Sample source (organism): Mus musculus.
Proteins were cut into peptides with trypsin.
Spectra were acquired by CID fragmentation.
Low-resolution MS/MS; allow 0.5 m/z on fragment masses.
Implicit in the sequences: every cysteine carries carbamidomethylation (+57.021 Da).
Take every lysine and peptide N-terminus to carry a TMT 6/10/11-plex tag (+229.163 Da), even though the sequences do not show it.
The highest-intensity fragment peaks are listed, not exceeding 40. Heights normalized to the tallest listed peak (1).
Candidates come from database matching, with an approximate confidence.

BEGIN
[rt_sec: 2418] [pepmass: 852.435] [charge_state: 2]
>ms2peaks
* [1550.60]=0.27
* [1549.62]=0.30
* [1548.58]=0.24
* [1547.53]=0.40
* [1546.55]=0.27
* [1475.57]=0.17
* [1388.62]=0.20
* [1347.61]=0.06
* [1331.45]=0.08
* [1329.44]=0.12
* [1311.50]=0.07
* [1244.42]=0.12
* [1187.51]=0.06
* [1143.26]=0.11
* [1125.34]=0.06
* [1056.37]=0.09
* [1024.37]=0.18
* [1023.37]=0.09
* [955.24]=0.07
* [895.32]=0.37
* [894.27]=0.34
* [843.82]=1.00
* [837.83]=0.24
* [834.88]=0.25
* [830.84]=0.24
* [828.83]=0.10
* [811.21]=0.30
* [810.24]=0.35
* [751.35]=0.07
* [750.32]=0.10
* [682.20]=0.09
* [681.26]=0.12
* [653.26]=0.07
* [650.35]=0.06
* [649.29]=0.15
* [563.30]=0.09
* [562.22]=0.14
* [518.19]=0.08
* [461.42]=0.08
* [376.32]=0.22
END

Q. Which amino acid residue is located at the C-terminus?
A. K (lysine).

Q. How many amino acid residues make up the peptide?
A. It has 12 residues.

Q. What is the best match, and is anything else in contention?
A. SGSGYEGSTSWK
Conf.: very strong, 99%
Lower-ranked matches: none found

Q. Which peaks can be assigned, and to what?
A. y1 at 376.32; b4 at 518.19; y2 at 562.22; y3 at 649.29; y3 isotope at 650.35; a5 at 653.26; b5 at 681.26; y4 at 750.32; b6 at 810.24; p-H2O++ at 843.82; y6 at 894.27; y7 at 1023.37; b10-NH3 at 1125.34; b11-NH3 at 1311.50